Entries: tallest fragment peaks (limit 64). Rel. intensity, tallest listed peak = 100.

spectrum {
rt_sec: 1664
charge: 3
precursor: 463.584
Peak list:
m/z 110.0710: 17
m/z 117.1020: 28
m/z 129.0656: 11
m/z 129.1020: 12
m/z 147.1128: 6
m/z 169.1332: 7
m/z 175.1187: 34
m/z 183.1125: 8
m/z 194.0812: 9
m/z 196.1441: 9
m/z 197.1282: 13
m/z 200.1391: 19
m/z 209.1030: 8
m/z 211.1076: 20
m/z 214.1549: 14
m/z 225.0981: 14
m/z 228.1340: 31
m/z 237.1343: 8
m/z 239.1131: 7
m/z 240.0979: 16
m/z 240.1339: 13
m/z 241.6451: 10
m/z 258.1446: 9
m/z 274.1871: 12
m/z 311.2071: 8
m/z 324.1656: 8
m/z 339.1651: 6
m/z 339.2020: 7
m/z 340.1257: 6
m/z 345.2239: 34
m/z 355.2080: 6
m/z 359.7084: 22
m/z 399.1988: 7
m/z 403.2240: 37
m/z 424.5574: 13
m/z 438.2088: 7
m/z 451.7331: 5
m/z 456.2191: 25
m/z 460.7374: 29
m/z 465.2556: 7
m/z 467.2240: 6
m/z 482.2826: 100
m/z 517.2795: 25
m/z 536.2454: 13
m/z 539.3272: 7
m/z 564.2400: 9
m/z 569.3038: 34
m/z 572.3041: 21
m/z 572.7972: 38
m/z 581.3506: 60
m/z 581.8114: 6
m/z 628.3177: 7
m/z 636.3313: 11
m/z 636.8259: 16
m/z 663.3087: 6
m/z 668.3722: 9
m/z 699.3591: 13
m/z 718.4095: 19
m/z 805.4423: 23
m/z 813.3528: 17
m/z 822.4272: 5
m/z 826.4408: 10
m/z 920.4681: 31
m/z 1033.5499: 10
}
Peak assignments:
y4: 482.2826
y5: 581.3506
y10-NH3 2+: 572.7972
y7 2+: 403.2240
y1: 175.1187
y3: 345.2239
b2: 228.1340
y8: 920.4681
y8 2+: 460.7374
y9 2+: 517.2795
y7: 805.4423
y6 2+: 359.7084
y10-H2O 2+: 572.3041
b2-NH3: 211.1076
a2: 200.1391
y6: 718.4095
imm. H: 110.0710
y11-NH3 2+: 636.8259
internal SH: 225.0981
y2: 274.1871
y11-H2O 2+: 636.3313
y9: 1033.5499
y4 2+: 241.6451
internal SHV: 324.1656
internal HV: 237.1343
internal HA: 209.1030
y4-NH3: 465.2556
internal DSH: 340.1257
b3-NH3: 339.1651
y8-H2O 2+: 451.7331
Proposed sequence: VQQLDSHVHAVR
Confidence: secure, 99%
Competing matches: nothing close
Calculated monoisotopic mass: 1387.7320 Da
Matched intensity: 65%
Bond coverage: 10 of 11
From protein: SNARE-associated protein Snapin (SNAPIN, O95295)
Protein's organism: Homo sapiens
Precursor neutral mass: 1387.730 Da

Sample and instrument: The analysed material came from Homo sapiens. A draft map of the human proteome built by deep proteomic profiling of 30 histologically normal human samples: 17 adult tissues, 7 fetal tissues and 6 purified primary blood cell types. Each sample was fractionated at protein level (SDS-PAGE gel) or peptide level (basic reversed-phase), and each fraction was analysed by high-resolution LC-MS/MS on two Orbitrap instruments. Recorded for this sample: clinical group: histologically normal; time: adult; material: B cells; extract: basic reversed-phase peptide fractionation; method: basic reversed-phase fractionation, LTQ Orbitrap Elite; fraction: 01. How were the ions fragmented? By HCD.